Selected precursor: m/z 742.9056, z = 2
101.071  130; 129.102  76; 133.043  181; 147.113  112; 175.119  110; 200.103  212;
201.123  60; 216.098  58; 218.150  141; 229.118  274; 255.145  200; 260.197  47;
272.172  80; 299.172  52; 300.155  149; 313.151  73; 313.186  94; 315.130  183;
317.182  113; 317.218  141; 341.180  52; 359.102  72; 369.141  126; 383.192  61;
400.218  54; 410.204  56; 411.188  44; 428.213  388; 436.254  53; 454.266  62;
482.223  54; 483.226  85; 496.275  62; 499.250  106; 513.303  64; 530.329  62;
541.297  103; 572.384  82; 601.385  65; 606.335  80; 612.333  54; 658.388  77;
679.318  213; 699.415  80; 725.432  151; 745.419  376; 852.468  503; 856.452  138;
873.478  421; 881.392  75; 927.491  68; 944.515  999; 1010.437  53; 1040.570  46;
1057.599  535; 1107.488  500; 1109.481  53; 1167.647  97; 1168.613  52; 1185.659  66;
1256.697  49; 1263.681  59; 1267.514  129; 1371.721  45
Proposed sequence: IDAQLAQSQNVVAK, 0.99
Modified residues: none
Monoisotopic mass: 1483.7995 Da
Precursor mass error: -1.9 ppm
Matched intensity: 59%
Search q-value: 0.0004
Measured neutral mass: 1483.797 Da
Stretches of unproven order: N10-V11
Ions assigned: 101.071 (Q immonium), 129.102 (y1-H2O), 147.113 (y1), 200.103 (internal AQ), 201.123 (a2), 216.098 (internal QS), 218.150 (y2), 229.118 (b2), 300.155 (b3), 313.186 (internal AQL), 315.130 (internal DAQ), 317.218 (y3), 400.218 (a4), 410.204 (b4-H2O), 411.188 (b4-NH3), 428.213 (b4), 513.303 (y5-NH3), 530.329 (y5), 541.297 (b5), 612.333 (b6), 658.388 (y6), 745.419 (y7), 856.452 (y8-NH3), 873.478 (y8), 927.491 (y9-NH3), 944.515 (y9), 1040.570 (y10-NH3), 1057.599 (y10), 1167.647 (y11-H2O), 1185.659 (y11), 1256.697 (y12), 1371.721 (y13)

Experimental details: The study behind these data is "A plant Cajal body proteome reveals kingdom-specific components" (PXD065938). Source organism: Nicotiana benthamiana. Sample conditions: material: leaf nuclear fractions and isolated Cajal bodies; extract: fluorescence-activated sorted nuclei and particles, crosslink reversed; method: label-free, Orbitrap Exploris 480, top20 HCD; pooled peak list. Protease: trypsin. Charge deconvolution was applied to those fragments whose charge was readable.